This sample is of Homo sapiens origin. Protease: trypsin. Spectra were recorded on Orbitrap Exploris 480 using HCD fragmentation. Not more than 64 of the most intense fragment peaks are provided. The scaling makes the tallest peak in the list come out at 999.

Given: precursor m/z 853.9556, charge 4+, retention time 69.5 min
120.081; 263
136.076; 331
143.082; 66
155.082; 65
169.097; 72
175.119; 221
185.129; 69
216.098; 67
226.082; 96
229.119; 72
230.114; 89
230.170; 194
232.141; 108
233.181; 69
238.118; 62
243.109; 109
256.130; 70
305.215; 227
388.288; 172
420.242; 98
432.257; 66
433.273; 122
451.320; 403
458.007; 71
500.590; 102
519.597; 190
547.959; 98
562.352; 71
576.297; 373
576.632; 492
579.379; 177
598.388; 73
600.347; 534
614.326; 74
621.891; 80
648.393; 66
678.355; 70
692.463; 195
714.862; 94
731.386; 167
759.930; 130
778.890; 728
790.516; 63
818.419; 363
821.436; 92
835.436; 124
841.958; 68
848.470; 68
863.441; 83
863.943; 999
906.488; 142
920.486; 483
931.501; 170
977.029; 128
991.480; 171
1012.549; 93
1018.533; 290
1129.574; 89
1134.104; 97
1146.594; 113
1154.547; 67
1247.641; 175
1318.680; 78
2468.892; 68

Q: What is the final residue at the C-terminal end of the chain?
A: Arginine, i.e. R.

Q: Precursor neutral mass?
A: 3411.793 Da, the result of (m/z minus 1.00728) times 4.

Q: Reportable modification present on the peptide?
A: Yes. Reportable: a TMTpro tag on the N-terminus.

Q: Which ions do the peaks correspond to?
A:
| m/z | ion |
|---|---|
| 175.119 | y1 |
| 232.141 | y2 |
| 432.257 | y4 |
| 600.347 | y6 |
| 731.386 | y7 |
| 818.419 | y8 |
| 931.501 | y9 |
| 1018.533 | y10 |
| 1146.594 | y11 |
| 1247.641 | y12 |
| 1318.680 | y13 |
| 420.242 | b1 |
| 714.862 | b11²⁺ |
| 500.590 | b12³⁺ |
| 778.890 | b13²⁺ |
| 519.597 | b13³⁺ |
| 835.436 | b14²⁺ |
| 863.943 | b15²⁺ |
| 576.297 | b15³⁺ |
| 920.486 | b16²⁺ |
| 977.029 | b17²⁺ |
| 1012.549 | b18²⁺ |
| 1134.104 | b21²⁺ |
| 1129.574 | y11-NH3 |
| 143.082 | AA internal |
| 169.097 | PA internal |
| 185.129 | LA internal |
| 216.098 | SQ internal |
| 229.119 | DL internal |
| 230.114 | TQ internal |
| 238.118 | PAS-H2O internal |
| 256.130 | PAS internal |
| 305.215 | intact tag |
| 576.632 | b15³⁺ isotope |

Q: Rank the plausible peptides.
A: [TMTpro]-DSQGHGRDLSAAGIGLLAAATQSLSMPASLGR
Confidence in the match: very strong, 99%
Alternative assignments: nothing close

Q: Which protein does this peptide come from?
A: Matrin-3 (MATR3, P43243), residues 13 to 44.

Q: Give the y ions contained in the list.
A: y1, y2, y4, y6, y7, y8, y9, y10, y11, y12 and y13.

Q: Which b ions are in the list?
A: b1, b11, b12, b13, b14, b15, b16, b17, b18 and b21.

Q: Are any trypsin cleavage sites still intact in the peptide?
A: The number of missed sites is 1: after R7.